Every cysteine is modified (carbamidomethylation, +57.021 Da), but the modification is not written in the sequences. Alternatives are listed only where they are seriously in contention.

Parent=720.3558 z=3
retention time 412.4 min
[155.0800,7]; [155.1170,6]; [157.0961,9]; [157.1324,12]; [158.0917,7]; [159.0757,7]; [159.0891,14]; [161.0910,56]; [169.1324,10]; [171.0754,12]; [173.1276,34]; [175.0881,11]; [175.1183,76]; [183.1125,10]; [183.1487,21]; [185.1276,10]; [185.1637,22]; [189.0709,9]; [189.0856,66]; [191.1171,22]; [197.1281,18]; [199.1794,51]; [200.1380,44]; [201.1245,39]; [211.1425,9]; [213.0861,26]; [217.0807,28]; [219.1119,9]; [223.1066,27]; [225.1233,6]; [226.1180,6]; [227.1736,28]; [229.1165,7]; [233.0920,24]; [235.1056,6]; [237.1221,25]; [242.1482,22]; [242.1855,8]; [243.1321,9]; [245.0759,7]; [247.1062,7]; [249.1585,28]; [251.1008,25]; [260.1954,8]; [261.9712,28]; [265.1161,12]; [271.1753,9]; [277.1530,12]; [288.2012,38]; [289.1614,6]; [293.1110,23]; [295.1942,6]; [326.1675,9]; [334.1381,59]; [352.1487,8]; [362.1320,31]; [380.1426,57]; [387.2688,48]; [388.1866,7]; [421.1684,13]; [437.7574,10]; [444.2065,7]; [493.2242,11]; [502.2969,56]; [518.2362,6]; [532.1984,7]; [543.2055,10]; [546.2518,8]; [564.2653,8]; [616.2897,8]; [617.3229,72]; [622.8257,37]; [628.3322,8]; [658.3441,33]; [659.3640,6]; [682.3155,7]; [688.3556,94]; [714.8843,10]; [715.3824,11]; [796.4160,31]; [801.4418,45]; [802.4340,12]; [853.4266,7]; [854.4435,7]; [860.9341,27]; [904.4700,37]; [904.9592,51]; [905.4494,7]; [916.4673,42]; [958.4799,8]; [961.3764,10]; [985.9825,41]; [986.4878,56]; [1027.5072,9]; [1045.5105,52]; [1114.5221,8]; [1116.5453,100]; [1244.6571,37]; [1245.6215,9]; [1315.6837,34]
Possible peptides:
  STYSEYIAKAEDLADDVLR (very high)
PTMs: none
Explained intensity: 68%
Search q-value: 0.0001
Protein: Surfeit locus protein 4 (TRIADDRAFT_20615, B3RPE1)
Protein positions: 7-25
Precursor neutral mass: 2158.046 Da
Order taken from the database: S1-T2
Peaks accounted for: {"175.1183": "y1", "288.2012": "y2", "387.2688": "y3", "502.2969": "y4", "617.3229": "y5", "688.3556": "y6", "801.4418": "y7", "916.4673": "y8", "1045.5105": "y9", "1116.5453": "y10", "622.8257": "y11++", "1315.6837": "y12", "658.3441": "y12++", "714.8843": "y13++", "796.4160": "y14++", "860.9341": "y15++", "985.9825": "y17++", "189.0856": "b2", "352.1487": "b3", "158.0917": "y1-NH3", "271.1753": "y2-NH3", "1027.5072": "y9-H2O", "171.0754": "b2-H2O", "334.1381": "b3-H2O", "421.1684": "b4-H2O", "161.0910": "a2", "157.1324": "int. IA-CO", "185.1276": "int. IA", "200.1380": "int. AK", "217.0807": "int. SE", "223.1066": "int. YS-CO", "229.1165": "int. DL", "233.0920": "int. YS-H2O", "237.1221": "int. TY-CO", "245.0759": "int. ED", "247.1062": "int. TY-H2O", "249.1585": "int. YI-CO", "251.1008": "int. YS", "265.1161": "int. TY", "277.1530": "int. YI", "293.1110": "int. EY", "362.1320": "int. YSE-H2O", "380.1426": "int. YSE", "444.2065": "int. KAED", "493.2242": "int. SEYI", "543.2055": "int. YSEY", "715.3824": "y13++ isotope", "986.4878": "y17++ isotope"}

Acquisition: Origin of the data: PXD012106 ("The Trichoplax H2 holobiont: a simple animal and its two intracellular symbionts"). The sample analysed here came from Trichoplax sp. H2. Proteolysis: trypsin. MS2 spectra: HCD, acquired on Q Exactive.